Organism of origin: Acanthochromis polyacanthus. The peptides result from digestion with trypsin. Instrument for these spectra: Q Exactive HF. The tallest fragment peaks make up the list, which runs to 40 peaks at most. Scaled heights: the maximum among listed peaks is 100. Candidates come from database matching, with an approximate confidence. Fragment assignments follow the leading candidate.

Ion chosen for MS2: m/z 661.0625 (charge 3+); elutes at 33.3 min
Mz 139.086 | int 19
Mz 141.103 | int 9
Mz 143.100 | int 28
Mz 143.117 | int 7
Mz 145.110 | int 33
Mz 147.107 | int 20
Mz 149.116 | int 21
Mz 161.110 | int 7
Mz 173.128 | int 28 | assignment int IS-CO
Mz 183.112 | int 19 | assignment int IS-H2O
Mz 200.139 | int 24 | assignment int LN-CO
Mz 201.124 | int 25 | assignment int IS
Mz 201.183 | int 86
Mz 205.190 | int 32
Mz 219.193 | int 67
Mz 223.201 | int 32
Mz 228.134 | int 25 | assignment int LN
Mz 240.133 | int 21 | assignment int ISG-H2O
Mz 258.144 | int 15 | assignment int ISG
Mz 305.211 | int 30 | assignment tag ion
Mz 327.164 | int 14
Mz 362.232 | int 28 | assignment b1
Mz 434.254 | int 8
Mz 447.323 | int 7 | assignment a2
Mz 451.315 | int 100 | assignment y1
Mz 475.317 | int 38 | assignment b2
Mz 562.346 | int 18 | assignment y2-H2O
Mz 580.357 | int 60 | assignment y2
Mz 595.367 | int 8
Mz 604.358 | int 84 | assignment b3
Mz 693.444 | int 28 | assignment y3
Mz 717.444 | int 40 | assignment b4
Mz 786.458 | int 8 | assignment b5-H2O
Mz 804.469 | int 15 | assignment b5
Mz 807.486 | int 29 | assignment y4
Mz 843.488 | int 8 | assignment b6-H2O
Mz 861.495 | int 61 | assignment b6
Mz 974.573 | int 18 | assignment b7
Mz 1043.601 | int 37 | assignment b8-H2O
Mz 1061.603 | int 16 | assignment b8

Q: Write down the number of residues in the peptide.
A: Residue count: 13.

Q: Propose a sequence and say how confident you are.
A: [+304.2054]-GIEISGLSLNLEK[+304.2054] (0.99)

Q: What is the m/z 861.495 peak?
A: At m/z 861.495: b6, corresponding to the first 6 residues (GIEISG), charge 1+.

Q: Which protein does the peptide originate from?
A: Dihydrolipoyl dehydrogenase (A0A3Q1EKF1), residues 109 to 121; number of other genes with the same peptide: 1.

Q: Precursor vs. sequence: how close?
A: Theoretical m/z 661.0645; mass error -3.0 ppm.